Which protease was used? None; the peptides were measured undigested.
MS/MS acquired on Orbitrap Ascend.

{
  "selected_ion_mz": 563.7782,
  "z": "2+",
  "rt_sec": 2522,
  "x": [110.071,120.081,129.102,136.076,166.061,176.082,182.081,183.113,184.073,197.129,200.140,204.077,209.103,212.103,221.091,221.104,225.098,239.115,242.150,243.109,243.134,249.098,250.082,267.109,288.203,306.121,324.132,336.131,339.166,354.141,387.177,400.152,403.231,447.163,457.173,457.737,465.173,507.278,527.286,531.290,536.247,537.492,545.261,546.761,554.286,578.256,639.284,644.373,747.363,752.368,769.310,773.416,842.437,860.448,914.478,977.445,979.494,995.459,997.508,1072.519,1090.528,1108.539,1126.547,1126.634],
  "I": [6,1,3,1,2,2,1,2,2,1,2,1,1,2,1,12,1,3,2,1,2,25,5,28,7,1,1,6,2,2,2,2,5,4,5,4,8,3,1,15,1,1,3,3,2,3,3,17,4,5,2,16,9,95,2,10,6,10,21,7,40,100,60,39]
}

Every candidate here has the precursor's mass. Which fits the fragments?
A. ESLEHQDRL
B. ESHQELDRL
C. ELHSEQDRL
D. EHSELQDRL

D, that is, EHSELQDRL.

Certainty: confident, 99%
Peak identities: imm H = 110.071 | int HS = 225.098 | a2 = 239.115 | int LQ = 242.150 | int EL = 243.134 | b2-18 = 249.098 | b2 = 267.109 | y2 = 288.203 | b3-18 = 336.131 | b3 = 354.141 | y3 = 403.231 | b4-18 = 465.173 | y4 = 531.290 | b5-18 = 578.256 | y5 = 644.373 | y6 = 773.416 | y7-18 = 842.437 | y7 = 860.448 | b8-18 = 977.445 | y8-18 = 979.494 | b8 = 995.459 | y8 = 997.508 | p = 1126.547